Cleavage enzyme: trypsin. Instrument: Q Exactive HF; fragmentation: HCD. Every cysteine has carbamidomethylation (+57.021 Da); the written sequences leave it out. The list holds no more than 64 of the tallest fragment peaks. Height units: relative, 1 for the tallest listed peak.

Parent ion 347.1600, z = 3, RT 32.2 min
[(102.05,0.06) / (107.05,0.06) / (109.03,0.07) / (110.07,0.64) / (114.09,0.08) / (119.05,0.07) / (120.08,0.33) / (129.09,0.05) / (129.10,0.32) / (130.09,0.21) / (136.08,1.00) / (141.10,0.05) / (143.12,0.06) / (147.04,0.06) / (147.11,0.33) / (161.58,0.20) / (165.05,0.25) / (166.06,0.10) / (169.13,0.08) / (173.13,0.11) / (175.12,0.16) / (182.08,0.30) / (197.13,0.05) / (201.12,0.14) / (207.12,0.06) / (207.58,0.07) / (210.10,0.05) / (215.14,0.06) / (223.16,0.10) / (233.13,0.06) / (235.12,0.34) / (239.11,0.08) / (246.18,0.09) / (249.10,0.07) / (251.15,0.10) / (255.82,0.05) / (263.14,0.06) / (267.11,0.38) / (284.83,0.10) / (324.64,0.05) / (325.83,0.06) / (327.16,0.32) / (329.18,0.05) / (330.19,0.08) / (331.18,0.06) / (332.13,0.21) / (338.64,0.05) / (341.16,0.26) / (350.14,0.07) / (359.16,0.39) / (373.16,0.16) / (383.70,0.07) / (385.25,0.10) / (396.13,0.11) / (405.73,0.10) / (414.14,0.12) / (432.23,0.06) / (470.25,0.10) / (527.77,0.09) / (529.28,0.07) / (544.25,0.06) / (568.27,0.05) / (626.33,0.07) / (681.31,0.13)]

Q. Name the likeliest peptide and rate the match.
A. HEM(+15.99)PPHIY
Probability: 0.99

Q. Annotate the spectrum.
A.
m/z 102.05: E immonium
m/z 110.07: H immonium
m/z 136.08: Y immonium
m/z 182.08: y1
m/z 207.58: b3 2+
m/z 239.11: a2
m/z 249.10: b2-H2O
m/z 267.11: b2
m/z 325.83: p-CH4SO 3+
m/z 341.16: p-H2O 3+
m/z 350.14: b3-CH4SO
m/z 373.16: b6 2+
m/z 396.13: b3-H2O
m/z 414.14: b3
m/z 432.23: y3
m/z 529.28: y4
m/z 544.25: b5-CH4SO
m/z 626.33: y5
m/z 681.31: b6-CH4SO